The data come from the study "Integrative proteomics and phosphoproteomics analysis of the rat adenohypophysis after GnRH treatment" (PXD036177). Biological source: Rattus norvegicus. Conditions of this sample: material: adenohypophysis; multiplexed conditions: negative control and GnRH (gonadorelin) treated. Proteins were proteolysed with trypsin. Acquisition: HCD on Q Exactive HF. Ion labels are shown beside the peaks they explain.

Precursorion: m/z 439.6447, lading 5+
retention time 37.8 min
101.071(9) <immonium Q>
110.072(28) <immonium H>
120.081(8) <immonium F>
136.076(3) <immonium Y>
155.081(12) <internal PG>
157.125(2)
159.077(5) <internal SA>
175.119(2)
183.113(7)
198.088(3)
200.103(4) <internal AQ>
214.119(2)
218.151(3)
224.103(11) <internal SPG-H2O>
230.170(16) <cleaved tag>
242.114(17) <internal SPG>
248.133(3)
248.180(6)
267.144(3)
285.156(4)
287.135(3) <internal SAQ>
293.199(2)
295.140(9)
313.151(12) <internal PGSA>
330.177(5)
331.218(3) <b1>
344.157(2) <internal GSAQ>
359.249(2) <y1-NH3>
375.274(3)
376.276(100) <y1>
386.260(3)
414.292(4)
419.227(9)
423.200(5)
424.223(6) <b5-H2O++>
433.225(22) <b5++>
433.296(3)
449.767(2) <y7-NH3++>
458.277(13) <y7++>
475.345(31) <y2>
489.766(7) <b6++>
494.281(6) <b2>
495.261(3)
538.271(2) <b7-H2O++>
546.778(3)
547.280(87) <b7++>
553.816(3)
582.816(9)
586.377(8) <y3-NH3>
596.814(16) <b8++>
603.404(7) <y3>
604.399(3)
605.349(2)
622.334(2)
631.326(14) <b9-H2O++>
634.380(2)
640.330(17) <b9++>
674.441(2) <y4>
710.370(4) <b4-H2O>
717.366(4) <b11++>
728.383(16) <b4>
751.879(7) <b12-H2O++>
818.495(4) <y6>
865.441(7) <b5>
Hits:
#1 [TMT6plex]-TYFSHIDVSPGSAQVK[TMT6plex], probability 99%
Bond coverage: 14 of 15; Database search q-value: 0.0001; Measured neutral mass: 2193.187 Da